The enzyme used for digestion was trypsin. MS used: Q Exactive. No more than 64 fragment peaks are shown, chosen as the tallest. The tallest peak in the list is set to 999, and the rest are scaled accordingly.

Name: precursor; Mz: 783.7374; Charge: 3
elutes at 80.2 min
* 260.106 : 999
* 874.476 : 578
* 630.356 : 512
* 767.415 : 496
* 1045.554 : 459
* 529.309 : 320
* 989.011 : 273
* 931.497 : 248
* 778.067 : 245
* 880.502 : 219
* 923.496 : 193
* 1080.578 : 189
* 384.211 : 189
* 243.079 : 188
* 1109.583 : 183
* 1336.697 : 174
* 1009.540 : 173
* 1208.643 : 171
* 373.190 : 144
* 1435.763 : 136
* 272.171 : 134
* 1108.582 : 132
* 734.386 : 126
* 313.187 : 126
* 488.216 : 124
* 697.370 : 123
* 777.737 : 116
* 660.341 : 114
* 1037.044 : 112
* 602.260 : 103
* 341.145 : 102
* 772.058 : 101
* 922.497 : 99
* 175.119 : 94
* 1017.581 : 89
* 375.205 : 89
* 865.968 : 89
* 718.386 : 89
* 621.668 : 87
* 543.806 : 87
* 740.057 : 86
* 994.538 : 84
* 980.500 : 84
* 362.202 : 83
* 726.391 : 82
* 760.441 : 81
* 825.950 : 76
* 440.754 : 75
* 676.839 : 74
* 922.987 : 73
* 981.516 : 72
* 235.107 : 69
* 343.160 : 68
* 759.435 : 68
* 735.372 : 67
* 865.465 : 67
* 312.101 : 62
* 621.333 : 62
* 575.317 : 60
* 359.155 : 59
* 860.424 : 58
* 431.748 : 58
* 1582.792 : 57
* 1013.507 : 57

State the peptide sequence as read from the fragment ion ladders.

Precursor: m/z 783.7374; charge: 3+; neutral mass: 2348.190 Da.

y series read C-terminus first; origin at water plus a proton (19.018):
y1 175.119: +156.101 = R
y2 272.171: +97.052 = P
y? 529.309: +257.138 = possibly E + K, or R + T
y? 630.356: +101.047 = T
y? 767.415: +137.059 = H
y? 880.502: +113.087 = L/I
y? 1009.540: +129.038 = E
y? 1080.578: +71.038 = A
y? 1208.643: +128.065 = Q
y? 1336.697: +128.054 = Q
y? 1435.763: +99.066 = V
Subtract the last y ion from the whole peptide (MH+): 913.43 = a gap of unknown composition

b ladder as read from the N-terminus, with a proton (1.007) as the base:
b2 260.106: +259.099 = possibly C + R, or M + Q
b3 373.190: +113.084 = L/I
b4 488.216: +115.026 = D
b5 602.260: +114.044 = N
b? 1013.507: +411.247 = a gap of unknown composition
b? 1582.792: +569.285 = a gap of unknown composition

b 602.260 plus y 1435.763 differs from the neutral mass plus two protons by 312.18 = a gap of unknown composition

Sequence with mass gaps: (259.099 Da)LDN(312.18 Da)VQQAELHT(257.138 Da)PR. Read L as L or I.

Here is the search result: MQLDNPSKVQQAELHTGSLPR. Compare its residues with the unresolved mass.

- MQ: calculated 259.099, observed 259.099
- PSK: calculated 312.180, observed 312.18
- GSL: calculated 257.138, observed 257.138
Total: 2348.191 Da calculated, 2348.190 Da from the precursor.

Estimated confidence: secure, 99%
Annotated peaks: 175.119 -> y1; 243.079 -> b2-NH3; 260.106 -> b2; 272.171 -> y2; 313.187 -> internal PSK; 343.160 -> internal LDN; 373.190 -> b3; 375.205 -> y7-H2O²⁺; 384.211 -> y7²⁺; 431.748 -> y8-H2O²⁺; 440.754 -> y8²⁺; 488.216 -> b4; 529.309 -> y5; 602.260 -> b5; 630.356 -> y6; 660.341 -> y12-NH3²⁺; 697.370 -> y19³⁺; 718.386 -> y13²⁺; 740.057 -> y20³⁺; 767.415 -> y7; 777.737 -> parent-H2O³⁺; 778.067 -> parent-NH3³⁺; 825.950 -> y15²⁺; 860.424 -> b15²⁺; 865.465 -> y16-H2O²⁺; 865.968 -> y16-NH3²⁺; 874.476 -> y16²⁺; 880.502 -> y8; 922.497 -> y17-H2O²⁺; 922.987 -> y17-NH3²⁺; 931.497 -> y17²⁺; 980.500 -> y18-NH3²⁺; 989.011 -> y18²⁺; 1009.540 -> y9; 1013.507 -> b9; 1037.044 -> y19-NH3²⁺; 1045.554 -> y19²⁺; 1080.578 -> y10; 1109.583 -> y20²⁺; 1208.643 -> y11; 1336.697 -> y12; 1435.763 -> y13; 1582.792 -> b14
Probable co-eluting peptide: VDGSVNAYAINVSQK [z=2] - 359.155 -> b4; 362.202 -> y3; 575.317 -> y5; 759.435 -> y7